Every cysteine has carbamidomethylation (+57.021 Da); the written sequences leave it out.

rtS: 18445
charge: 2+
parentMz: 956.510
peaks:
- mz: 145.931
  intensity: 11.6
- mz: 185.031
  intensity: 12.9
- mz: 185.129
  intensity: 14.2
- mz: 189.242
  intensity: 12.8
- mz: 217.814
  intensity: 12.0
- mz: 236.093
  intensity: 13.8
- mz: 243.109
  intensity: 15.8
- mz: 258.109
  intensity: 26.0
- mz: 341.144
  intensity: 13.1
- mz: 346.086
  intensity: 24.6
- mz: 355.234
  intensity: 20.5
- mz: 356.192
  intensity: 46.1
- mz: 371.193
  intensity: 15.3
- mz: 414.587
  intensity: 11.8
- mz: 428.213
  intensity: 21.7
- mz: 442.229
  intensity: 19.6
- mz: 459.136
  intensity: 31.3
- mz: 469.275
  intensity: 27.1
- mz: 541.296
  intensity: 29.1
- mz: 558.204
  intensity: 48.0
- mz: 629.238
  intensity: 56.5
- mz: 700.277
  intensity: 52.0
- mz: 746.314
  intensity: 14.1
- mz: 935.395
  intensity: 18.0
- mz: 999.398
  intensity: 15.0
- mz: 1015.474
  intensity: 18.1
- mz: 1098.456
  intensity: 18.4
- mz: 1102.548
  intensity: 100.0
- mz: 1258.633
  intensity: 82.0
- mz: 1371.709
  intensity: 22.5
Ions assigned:
  185.129 b2
  258.109 int ADA
  355.234 int AAVI
  371.193 b4
  442.229 b5
  541.296 b6
  1102.548 y10
  1258.633 y12
  1371.709 y13
Peptide candidates:
1. IADAAVIGVPDFEAGELPK: 90%
Theoretical neutral mass: 1910.9989 Da | Share of listed intensity explained: 40% | Protein match: Luciferin 4-monooxygenase (TRIADDRAFT_20283, B3RK46) | Measured neutral mass: 1911.005 Da

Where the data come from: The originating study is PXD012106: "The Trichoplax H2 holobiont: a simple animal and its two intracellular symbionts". The biological source of the sample is Trichoplax sp. H2. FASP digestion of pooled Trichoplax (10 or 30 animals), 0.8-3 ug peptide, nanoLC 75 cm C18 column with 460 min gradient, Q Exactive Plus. Experimental condition: material: whole animals. For digestion, trypsin was used. Acquired with HCD fragmentation.